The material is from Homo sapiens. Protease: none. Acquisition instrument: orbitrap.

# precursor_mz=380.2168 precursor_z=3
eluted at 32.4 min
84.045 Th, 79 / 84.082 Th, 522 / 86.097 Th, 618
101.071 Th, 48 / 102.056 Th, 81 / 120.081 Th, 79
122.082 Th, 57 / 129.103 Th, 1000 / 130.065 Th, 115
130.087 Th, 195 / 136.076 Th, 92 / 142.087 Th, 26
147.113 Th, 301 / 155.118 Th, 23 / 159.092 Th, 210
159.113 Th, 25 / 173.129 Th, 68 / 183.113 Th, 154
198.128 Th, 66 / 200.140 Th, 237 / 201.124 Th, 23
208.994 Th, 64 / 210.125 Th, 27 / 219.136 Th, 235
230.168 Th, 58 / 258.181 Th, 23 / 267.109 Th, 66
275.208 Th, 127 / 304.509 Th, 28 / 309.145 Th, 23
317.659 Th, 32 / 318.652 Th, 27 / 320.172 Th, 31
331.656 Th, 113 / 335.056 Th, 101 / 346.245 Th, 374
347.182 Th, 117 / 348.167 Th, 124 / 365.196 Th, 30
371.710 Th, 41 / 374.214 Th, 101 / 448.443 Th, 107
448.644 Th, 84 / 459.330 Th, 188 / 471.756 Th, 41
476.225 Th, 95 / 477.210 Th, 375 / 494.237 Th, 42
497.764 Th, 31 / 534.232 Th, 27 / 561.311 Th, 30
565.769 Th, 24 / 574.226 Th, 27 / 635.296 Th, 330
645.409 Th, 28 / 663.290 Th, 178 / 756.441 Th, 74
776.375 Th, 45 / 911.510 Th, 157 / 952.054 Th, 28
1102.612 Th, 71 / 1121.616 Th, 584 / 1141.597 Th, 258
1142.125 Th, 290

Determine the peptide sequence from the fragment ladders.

A neutral mass of 1137.629 Da follows from the precursor at m/z 380.2168 with charge 3+.

y series, C-terminal end first, starting from the mass of water plus a proton (19.018):
y1 147.113: +128.095 = K
y2 275.208: +128.095 = K
y3 346.245: +71.037 = A
y4 459.330: +113.085 = L/I
y5 645.409: +186.079 = W
y7 911.510: +266.101 = a gap that could be E + H
MH+ minus the last y ion: 227.13 = a gap that could be A + R, or L/I + N, or Q + V

The b ladder begins at 1.007 (a proton) and is read from the N-terminus:
b(n) 365.196: +364.189 = a gap (residues unknown)
b(n) 494.237: +129.041 = E

b 365.196 plus y 911.510 differs from the neutral mass plus two protons by 137.06 = H

So far the sequence reads [227.13 Da]HEWLAKK, with masses in place of the unread parts. Read L as L or I.

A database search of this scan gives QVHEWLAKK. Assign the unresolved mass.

- QV: calculated 227.127, observed 227.13
The peptide's calculated mass is 1137.629 Da.

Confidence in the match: very strong, 99%
Peak identities: 84.05 -> Imm-E-H2O; 84.08 -> Imm-K-NH3; 86.10 -> Imm-L/I; 101.07 -> a1; 102.06 -> Imm-E; 129.10 -> y1-H2O; 130.09 -> y1-NH3; 147.11 -> y1; 159.09 -> Imm-W; 200.14 -> a2; 210.13 -> b2-H2O; 230.17 -> y4 2+; 258.18 -> y2-NH3; 267.11 -> int. HE; 275.21 -> y2; 304.51 -> y7 3+; 331.66 -> b5-H2O 2+; 346.25 -> y3; 347.18 -> b3-H2O; 348.17 -> b3-NH3; 365.20 -> b3; 374.21 -> prec-H2O 3+; 459.33 -> y4; 476.23 -> b4-H2O; 477.21 -> b4-NH3; 494.24 -> b4; 645.41 -> y5; 663.29 -> b5-NH3; 756.44 -> y6-H2O; 776.38 -> b6-NH3; 911.51 -> y7